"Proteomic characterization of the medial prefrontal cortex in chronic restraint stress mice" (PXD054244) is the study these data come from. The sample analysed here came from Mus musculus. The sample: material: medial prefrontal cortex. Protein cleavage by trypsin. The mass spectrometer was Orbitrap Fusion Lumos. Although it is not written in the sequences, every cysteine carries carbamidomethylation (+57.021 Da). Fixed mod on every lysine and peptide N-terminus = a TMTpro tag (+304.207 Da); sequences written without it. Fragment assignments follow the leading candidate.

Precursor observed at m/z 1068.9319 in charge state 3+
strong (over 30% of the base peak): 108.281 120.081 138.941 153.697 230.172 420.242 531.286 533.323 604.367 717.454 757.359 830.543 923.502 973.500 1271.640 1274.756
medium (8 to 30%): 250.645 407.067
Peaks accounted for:
y9	973.500
y14++	923.502
b1 +D	420.242
b2 +L	533.323
b3 +A	604.367
b4 +I	717.454
b5 +L	830.543
Rank 1: DLAILLGMLDPVEKDANNMPVTAR, very likely, 90%
Modifications: only the fixed ones | Calculated monoisotopic mass: 3203.7543 Da | From protein: Peroxiredoxin-6 (Prdx6, Q6A0D0) | Residues: 112-135 | Species: Mus musculus | Precursor neutral mass: 3203.774 Da | Order taken from the database: L6-D10, P11-D15, A16-R24